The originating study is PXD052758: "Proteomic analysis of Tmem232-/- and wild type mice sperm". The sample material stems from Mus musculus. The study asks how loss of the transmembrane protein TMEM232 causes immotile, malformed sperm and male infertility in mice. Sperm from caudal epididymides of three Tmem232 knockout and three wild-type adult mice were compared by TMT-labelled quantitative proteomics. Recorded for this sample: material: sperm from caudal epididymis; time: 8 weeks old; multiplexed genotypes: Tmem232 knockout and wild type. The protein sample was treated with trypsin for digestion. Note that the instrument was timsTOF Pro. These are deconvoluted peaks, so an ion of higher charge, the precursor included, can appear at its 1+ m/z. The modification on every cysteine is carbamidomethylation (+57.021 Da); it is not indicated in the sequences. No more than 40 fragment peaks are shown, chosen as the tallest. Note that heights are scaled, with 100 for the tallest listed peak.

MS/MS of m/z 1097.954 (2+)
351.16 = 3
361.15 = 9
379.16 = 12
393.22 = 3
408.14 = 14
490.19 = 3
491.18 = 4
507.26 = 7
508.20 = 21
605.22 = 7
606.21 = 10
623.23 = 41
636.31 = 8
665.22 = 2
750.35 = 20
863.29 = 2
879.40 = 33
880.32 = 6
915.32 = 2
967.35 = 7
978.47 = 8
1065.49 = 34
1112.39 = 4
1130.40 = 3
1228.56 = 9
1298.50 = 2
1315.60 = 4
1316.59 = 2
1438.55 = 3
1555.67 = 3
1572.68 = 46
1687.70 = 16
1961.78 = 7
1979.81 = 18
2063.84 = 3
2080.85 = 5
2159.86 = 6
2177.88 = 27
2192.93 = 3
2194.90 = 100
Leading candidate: NTYEDPCSYSVENENFAR
Estimated confidence: 99%
Calculated mass: 2193.8909 Da; Intensity explained: 91%; Bonds covered: 14 of 17; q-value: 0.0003; Order taken from the database: P6-C7, F16-R18
Annotation:
351.16 = 3 "a3"
361.15 = 9 "b3-H2O"
379.16 = 12 "b3"
393.22 = 3 "y3"
408.14 = 14 "internal YED"
490.19 = 3 "b4-H2O"
491.18 = 4 "b4-NH3"
507.26 = 7 "y4"
508.20 = 21 "b4"
605.22 = 7 "b5-H2O"
606.21 = 10 "b5-NH3"
623.23 = 41 "b5"
636.31 = 8 "y5"
665.22 = 2 "unknown"
750.35 = 20 "y6"
863.29 = 2 "b7-NH3"
879.40 = 33 "y7"
880.32 = 6 "b7"
915.32 = 2 "unknown"
967.35 = 7 "b8"
978.47 = 8 "y8"
1065.49 = 34 "y9"
1112.39 = 4 "b9-H2O"
1130.40 = 3 "b9"
1228.56 = 9 "y10"
1298.50 = 2 "b11-H2O"
1315.60 = 4 "y11"
1316.59 = 2 "unknown"
1438.55 = 3 "unknown"
1555.67 = 3 "y13-NH3"
1572.68 = 46 "y13"
1687.70 = 16 "y14"
1961.78 = 7 "y16-H2O"
1979.81 = 18 "y16"
2063.84 = 3 "y17-NH3"
2080.85 = 5 "y17"
2159.86 = 6 "unknown"
2177.88 = 27 "unknown"
2192.93 = 3 "unknown"
2194.90 = 100 "precursor"